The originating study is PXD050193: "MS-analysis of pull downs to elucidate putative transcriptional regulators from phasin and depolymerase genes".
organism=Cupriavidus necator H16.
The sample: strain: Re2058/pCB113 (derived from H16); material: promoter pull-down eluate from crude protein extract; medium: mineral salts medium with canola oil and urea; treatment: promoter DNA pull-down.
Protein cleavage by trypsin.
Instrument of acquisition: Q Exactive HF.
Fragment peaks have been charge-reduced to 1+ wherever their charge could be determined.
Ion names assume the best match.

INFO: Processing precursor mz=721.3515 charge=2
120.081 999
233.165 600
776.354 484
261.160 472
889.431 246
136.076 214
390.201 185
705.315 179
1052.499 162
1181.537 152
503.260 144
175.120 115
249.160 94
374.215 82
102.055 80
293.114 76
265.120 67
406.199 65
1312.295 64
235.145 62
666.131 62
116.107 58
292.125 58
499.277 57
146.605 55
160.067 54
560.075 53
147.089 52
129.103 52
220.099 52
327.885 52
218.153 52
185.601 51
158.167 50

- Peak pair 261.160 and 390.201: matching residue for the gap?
  The match is glutamate (E): gap 129.041, residue mass 129.043.

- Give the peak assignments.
  102.055: imm E, 120.081: imm F, 136.076: imm Y, 175.120: y1, 233.165: a2, 261.160: b2, 265.120: int. EY-CO, 293.114: int. EY, 374.215: y3, 390.201: b3, 406.199: int. LEY, 503.260: y4, 705.315: y6, 776.354: y7, 889.431: y8, 1052.499: y9, 1181.537: y10

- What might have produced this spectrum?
  FLEYLASDEAQR (confidence 99%)